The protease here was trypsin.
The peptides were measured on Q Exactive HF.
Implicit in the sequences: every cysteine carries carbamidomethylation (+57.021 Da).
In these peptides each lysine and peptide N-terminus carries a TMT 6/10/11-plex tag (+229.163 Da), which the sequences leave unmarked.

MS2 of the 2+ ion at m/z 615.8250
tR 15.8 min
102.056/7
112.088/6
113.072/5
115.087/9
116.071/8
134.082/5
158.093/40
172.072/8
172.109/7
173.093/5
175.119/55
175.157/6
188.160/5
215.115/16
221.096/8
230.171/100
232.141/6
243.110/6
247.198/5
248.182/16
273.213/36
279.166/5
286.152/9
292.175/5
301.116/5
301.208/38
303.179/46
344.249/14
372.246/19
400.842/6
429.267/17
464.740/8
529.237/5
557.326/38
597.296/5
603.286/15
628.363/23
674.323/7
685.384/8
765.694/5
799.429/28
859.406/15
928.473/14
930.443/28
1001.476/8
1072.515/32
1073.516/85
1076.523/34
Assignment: AAGQAGNEAGR - confident
Elemental formula: C46[13C]4H84N17[15N]O18 | Calculated monoisotopic mass: 1229.6316 Da | Share of listed intensity explained: 69%
Peak assignments:
m/z 175.12: y1
m/z 232.14: y2
m/z 303.18: y3
m/z 603.29: y6
m/z 674.32: y7
m/z 859.41: y9
m/z 930.44: y10
m/z 301.21: b1
m/z 372.25: b2
m/z 429.27: b3
m/z 557.33: b4
m/z 628.36: b5
m/z 685.38: b6
m/z 799.43: b7
m/z 928.47: b8
m/z 158.09: y1-NH3
m/z 215.12: y2-NH3
m/z 286.15: y3-NH3
m/z 529.24: y5-NH3
m/z 273.21: a1
m/z 344.25: a2
m/z 172.07: GN internal
m/z 243.11: AGN internal
m/z 301.12: GNE internal
m/z 102.06: imm(E)
m/z 112.09: imm(R-NH3)
m/z 230.17: intact tag